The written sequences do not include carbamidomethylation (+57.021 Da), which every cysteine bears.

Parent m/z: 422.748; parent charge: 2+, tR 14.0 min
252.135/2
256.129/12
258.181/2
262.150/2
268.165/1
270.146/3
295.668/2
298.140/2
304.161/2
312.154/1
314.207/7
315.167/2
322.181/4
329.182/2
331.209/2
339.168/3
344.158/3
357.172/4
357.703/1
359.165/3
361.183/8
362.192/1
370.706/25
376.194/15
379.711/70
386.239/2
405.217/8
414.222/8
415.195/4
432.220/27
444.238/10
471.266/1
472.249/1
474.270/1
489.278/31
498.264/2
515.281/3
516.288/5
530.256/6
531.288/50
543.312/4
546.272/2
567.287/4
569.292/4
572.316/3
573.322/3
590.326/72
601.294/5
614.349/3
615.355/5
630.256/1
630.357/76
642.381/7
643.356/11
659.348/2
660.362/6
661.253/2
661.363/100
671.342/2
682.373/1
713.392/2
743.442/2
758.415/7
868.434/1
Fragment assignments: 304.161 (y2 +ER) | 361.183 (y3 +G) | 432.220 (y4 +A) | 531.288 (y5 +V) | 630.357 (y6 +V) | 743.442 (y7 +L) | 314.207 (b3 +TLV) | 344.158 (y3-NH3) | 415.195 (y4-NH3)
Sequences that fit: {"TLVVAGER": "99%"}
Modified residues: none; Monoisotopic mass: 843.4814 Da; Intensity explained: 27%; Bond coverage: 6 of 7; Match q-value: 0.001; From protein: Molybdopterin oxidoreductase, iron-sulfur binding subunit (MXAN_6079, Q1CZF9); Taxon: Myxococcus xanthus

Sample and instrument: Species: Myxococcus xanthus DK 1622. The sample: strain: DK1622 background; material: cells. Digestion: trypsin. Acquisition: HCD on Orbitrap Exploris 480.